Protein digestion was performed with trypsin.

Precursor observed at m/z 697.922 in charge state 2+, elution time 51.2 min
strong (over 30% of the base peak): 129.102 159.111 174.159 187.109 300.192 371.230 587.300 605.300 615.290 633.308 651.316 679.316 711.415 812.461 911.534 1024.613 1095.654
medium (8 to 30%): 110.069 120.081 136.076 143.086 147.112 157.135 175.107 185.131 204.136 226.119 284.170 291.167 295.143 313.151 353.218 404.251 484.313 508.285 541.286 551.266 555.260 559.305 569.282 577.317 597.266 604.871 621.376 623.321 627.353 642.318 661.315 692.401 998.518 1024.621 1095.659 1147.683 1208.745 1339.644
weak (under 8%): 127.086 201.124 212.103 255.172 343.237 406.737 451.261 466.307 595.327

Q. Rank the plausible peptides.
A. SVIAIVTHGILSGK
Probability: 99%

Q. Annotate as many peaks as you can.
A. 147.112 = y1 | 204.136 = y2 | 291.167 = y3 | 404.251 = y4 | 711.415 = y7 | 812.461 = y8 | 406.737 = y8(2+) | 911.534 = y9 | 1024.613 = y10 | 1095.654 = y11 | 1208.745 = y12 | 604.871 = y12(2+) | 187.109 = b2 | 300.192 = b3 | 371.230 = b4 | 484.313 = b5 | 129.102 = y1-18 | 353.218 = b4-18 | 466.307 = b5-18 | 159.111 = a2 | 343.237 = a4 | 157.135 = IA-28 internal | 185.131 = IA internal | 201.124 = VT internal | 110.069 = imm H